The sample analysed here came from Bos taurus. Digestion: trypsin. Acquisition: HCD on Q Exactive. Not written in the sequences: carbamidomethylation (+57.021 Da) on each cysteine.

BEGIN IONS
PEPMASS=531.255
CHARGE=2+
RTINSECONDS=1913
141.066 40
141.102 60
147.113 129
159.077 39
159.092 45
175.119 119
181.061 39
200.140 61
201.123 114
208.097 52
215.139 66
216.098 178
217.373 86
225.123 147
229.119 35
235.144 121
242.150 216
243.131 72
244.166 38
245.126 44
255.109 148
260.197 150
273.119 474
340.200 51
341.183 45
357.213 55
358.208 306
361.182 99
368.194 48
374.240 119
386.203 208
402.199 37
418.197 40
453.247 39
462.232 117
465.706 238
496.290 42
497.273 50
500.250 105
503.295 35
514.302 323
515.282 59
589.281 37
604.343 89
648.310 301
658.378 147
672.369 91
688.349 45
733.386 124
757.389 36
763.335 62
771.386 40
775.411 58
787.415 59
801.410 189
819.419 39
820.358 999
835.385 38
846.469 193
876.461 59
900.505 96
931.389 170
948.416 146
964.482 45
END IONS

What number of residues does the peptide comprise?
It has 9 residues.

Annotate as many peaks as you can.
y1 at 175.12, y3 at 361.18, y4 at 462.23, y5 at 648.31, y6 at 763.34, y7 at 820.36, y8 at 948.42, b2 at 242.15, y8-17 at 931.39, y8-18^2+ at 465.71, b2-17 at 225.12, immonium W at 159.09

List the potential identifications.
1. IQGDWTGER - secure, 99%

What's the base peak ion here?
The ion y7 accounts for m/z 820.358: the last 7 residues (GDWTGER), charge 1+.

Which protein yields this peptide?
phosphoinositide 5-phosphatase (OCRL, A0AAA9U0Y4), residues 86 to 94.